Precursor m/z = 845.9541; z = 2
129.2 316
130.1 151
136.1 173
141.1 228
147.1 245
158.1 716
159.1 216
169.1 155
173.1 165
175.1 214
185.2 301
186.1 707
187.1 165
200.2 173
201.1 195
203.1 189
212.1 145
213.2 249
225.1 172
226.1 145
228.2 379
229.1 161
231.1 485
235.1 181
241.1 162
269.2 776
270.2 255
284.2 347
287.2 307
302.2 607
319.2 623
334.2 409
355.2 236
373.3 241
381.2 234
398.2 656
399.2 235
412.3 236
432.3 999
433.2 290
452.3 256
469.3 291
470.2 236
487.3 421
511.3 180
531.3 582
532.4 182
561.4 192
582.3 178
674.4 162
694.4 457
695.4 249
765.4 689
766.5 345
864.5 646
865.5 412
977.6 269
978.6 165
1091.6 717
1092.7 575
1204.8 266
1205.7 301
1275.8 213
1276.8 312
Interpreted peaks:
147.1	y1
319.2	y3
432.3	y4
531.3	y5
694.4	y6
765.4	y7
864.5	y8
977.6	y9
1091.6	y10
1204.8	y11
1275.8	y12
186.1	b2
287.2	b3
487.3	b5
129.2	y1-H2O
302.2	y3-NH3
169.1	b2-NH3
269.2	b3-H2O
398.2	b4-H2O
469.3	b5-H2O
582.3	b6-H2O
158.1	a2
136.1	imm Y
433.2	y4 isotope
532.4	y5 isotope
695.4	y6 isotope
766.5	y7 isotope
865.5	y8 isotope
978.6	y9 isotope
1092.7	y10 isotope
Matches:
- NATEAINLVAYVLGDK 0.99
Modifications: none
Formula: C75H123N19O25
Precursor mass error: -0.1 ppm
Intensity explained: 63%
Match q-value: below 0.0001
Organism: Mycolicibacterium smegmatis
Neutral mass: 1689.894 Da
Order taken from the database: N1-A2, G14-D15

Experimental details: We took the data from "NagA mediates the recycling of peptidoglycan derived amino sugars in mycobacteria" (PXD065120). This sample is of Mycolicibacterium smegmatis origin. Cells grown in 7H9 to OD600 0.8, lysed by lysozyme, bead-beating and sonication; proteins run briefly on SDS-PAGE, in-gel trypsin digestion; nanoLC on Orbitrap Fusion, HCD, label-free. The digestion used trypsin. Mass spectrometer: Orbitrap Fusion. MS2 resolution: low (0.5 m/z tolerance).